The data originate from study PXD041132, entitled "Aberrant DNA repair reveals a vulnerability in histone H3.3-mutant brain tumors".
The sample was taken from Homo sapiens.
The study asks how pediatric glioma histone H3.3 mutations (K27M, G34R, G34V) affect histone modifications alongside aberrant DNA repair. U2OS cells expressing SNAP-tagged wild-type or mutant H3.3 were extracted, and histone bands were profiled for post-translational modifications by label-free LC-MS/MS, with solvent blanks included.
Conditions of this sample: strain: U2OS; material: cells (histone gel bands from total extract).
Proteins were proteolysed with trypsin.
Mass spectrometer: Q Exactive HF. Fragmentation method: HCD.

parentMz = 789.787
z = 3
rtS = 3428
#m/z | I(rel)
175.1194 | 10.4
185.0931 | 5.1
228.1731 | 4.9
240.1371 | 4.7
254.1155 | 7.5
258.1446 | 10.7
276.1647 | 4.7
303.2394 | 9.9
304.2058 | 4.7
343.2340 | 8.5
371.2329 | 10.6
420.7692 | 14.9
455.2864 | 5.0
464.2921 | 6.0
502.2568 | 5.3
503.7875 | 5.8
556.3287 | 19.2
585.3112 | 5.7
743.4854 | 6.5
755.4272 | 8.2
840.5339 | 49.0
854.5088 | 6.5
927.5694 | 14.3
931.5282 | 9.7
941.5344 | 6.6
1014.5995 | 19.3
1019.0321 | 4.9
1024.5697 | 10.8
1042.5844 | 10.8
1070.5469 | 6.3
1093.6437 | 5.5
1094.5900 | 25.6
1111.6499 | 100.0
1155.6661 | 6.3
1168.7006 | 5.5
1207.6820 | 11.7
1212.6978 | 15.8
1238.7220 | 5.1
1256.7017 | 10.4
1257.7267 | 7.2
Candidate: VKLESPTVSTLTPSSPGK(prop)LLTR [90%]
Modified residues: propionylation on K18
Elemental formula: C105H183N27O34
Theoretical neutral mass: 2366.3421 Da
Intensity explained: 73%
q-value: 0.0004
Protein's organism: Homo sapiens
Observed mass: 2366.339 Da
Marked peaks:
175.12  y(1)
276.16  y(2)
743.49  y(6)
840.53  y(7)
420.77  y(7) 2+
927.57  y(8)
464.29  y(8) 2+
1014.60  y(9)
1111.65  y(10)
556.33  y(10) 2+
1212.70  y(11)
228.17  b(2)
755.43  b(7)
854.51  b(8)
941.53  b(9)
1042.58  b(10)
1155.67  b(11)
1256.70  b(12)
455.29  y(8)-H2O 2+
1093.64  y(10)-H2O
1024.57  b(10)-H2O
1238.72  b(12)-H2O
185.09  internal SP
371.23  internal KLE